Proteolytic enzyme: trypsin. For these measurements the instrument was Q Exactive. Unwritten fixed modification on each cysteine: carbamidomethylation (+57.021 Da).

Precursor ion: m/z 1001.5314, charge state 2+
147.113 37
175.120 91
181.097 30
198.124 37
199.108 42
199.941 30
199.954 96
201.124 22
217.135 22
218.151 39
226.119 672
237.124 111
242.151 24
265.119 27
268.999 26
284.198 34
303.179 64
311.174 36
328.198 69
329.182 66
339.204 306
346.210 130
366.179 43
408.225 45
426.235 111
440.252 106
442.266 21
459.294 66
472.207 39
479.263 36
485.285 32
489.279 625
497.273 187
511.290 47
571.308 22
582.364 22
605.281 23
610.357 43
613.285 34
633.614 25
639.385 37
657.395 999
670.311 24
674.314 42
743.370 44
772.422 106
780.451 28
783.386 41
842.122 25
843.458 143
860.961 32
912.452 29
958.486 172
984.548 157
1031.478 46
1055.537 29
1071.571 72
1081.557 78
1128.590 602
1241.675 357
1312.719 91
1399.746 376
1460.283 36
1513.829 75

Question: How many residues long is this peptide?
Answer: Number of residues: 19.

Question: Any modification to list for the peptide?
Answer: No.

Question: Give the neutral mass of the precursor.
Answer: Applying (m/z − 1.00728) × 2 yields 2001.048 Da.

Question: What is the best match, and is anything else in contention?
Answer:
#1 TYPQLSAIGIDADPTIQAK - 99%

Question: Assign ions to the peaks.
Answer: 147.113 -> y_1+, 181.097 -> internal PT-H2O, 198.124 -> internal PQ-CO, 199.108 -> internal PT, 201.124 -> y_2-NH3+, 218.151 -> y_2+, 226.119 -> internal PQ, 237.124 -> a_2+, 242.151 -> internal QL, 265.119 -> b_2+, 284.198 -> internal IGI, 328.198 -> y_3-H2O+, 329.182 -> y_3-NH3+, 339.204 -> internal PQL, 346.210 -> y_3+, 426.235 -> internal PQLS, 440.252 -> internal PTIQ, 442.266 -> y_4-NH3+, 459.294 -> y_4+, 497.273 -> internal PQLSA, 511.290 -> internal PTIQA, 610.357 -> internal PQLSAI, 639.385 -> y_6-H2O+, 657.395 -> y_6+, 743.370 -> b_7-H2O+, 772.422 -> y_7+, 843.458 -> y_8+, 860.961 -> y_17-NH3++, 958.486 -> y_9+, 1071.571 -> y_10+, 1128.590 -> y_11+, 1241.675 -> y_12+, 1312.719 -> y_13+, 1399.746 -> y_14+

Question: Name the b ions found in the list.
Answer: b2.

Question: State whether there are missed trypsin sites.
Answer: Missed sites: 0.

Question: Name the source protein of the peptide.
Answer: Ribosomal RNA small subunit methyltransferase H (rsmH, A0A0B7GTE9, Treponema phagedenis), residues 43 to 61.

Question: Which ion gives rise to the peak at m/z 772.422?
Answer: What appears at m/z 772.422 is y_7+, namely the last 7 residues (DPTIQAK), charge 1+.